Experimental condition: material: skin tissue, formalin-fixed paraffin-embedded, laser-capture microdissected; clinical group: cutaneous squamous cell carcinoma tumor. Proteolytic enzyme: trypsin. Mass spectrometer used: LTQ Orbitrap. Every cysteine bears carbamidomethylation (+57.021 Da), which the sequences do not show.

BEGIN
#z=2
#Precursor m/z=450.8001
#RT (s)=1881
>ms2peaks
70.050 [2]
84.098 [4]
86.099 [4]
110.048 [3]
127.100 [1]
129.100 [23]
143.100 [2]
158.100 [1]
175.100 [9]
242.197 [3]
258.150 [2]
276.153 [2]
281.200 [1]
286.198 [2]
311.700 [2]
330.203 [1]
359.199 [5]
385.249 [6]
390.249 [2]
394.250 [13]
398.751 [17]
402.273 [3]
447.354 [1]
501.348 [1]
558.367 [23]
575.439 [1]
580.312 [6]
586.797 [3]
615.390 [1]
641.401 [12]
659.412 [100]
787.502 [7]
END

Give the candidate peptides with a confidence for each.
IKTGVVKR (fairly high)

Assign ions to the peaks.
mz,ion
86.099,imm. L/I
385.249,y3-NH3+
501.348,y4+
558.367,y5+
641.401,y6-H2O+
659.412,y6+
787.502,y7+